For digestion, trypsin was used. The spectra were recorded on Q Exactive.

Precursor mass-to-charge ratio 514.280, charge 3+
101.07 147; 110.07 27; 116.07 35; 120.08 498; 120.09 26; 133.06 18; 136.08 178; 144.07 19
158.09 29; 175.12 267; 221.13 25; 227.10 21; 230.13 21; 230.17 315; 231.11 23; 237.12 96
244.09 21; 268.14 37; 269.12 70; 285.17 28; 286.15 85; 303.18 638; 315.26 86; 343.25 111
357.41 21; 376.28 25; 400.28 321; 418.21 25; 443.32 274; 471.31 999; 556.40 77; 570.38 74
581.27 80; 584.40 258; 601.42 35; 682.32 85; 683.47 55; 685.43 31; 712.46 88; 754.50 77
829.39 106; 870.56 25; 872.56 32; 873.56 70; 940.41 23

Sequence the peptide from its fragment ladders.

The 3+ precursor ion, m/z 514.280, has neutral mass 1539.818 Da.

y-ion ladder, read starting at the C-terminus, from H2O plus a proton (19.018):
y1 175.12: +156.10 = R
y2 303.18: +128.06 = Q
y3 418.21: +115.03 = D
y4 581.27: +163.06 = Y
y5 682.32: +101.05 = T
y6 829.39: +147.07 = F
From the last y ion to the intact peptide (MH+): 711.44 = a gap (residues unknown)

From a start of one proton (1.007), the b ions read from the N-terminal end:
b1 343.25: +342.24 = L/I with the terminal +229.16
b2 400.28: +57.03 = G
b3 471.31: +71.03 = A
b4 584.40: +113.09 = L/I
b5 712.46: +128.06 = Q

Peptide match [TMT6plex]-IGAIQFTYDQR; calc. mass 1539.825 Da. These steps cannot tell L from I.

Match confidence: 0.99
Matched peaks: 175.12 [y1 +R], 303.18 [y2 +Q], 418.21 [y3 +D], 581.27 [y4 +Y], 682.32 [y5 +T], 829.39 [y6 +F], 343.25 [b1 +[TMT6plex]-I], 400.28 [b2 +G], 471.31 [b3 +A], 584.40 [b4 +I], 712.46 [b5 +Q], 158.09 [y1-NH3], 285.17 [y2-H2O], 286.15 [y2-NH3], 940.41 [y7-NH3], 315.26 [a1], 443.32 [a3], 556.40 [a4], 244.09 [internal DQ], 101.07 [immonium Q], 120.08 [immonium F], 136.08 [immonium Y], 230.17 [tag ion]